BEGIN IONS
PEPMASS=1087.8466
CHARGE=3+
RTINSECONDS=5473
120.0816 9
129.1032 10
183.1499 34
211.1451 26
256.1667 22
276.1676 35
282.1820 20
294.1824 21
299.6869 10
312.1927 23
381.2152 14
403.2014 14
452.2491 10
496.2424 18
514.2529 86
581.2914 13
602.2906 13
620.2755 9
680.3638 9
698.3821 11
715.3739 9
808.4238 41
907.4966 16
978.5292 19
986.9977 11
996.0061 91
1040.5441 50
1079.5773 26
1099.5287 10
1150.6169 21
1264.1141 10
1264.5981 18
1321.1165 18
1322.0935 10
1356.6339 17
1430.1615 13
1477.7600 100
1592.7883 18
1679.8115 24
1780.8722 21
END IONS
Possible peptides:
1) AALM[Oxidation]FANAEEEFFYEEQGKPEVLGGPDTR - probable
Precursor error: +6.4 ppm; Cleavages seen: 9 of 28; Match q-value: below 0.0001; Precursor neutral mass: 3260.518 Da
Fragment assignments: 120.0816 [immonium F], 256.1667 [b3], 276.1676 [y2], 403.2014 [b4], 602.2906 [y6], 715.3739 [y7], 1040.5441 [y10], 1099.5287 [y19++], 1150.6169 [y11-H2O], 1321.1165 [y23++], 1322.0935 [b23-NH3++], 1356.6339 [y24++], 1430.1615 [y25++]
Another precursor seems to contribute: LAPITSDPTEATAVGAVEASFK (2+), giving 282.1820 [b3], 294.1824 [y2], 381.2152 [y3], 452.2491 [y4], 581.2914 [y5], 680.3638 [y6], 808.4238 [y8], 907.4966 [y9], 978.5292 [y10], 1079.5773 [y11], 1477.7600 [y15], 1592.7883 [y16], 1679.8115 [y17], 1780.8722 [y18]

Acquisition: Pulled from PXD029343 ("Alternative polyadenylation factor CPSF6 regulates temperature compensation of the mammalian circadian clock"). The sample analysed here came from Homo sapiens. Experimental condition: strain: U-2 OS; material: cells. The digest was prepared with trypsin. Spectra were recorded on Q Exactive HF using HCD fragmentation.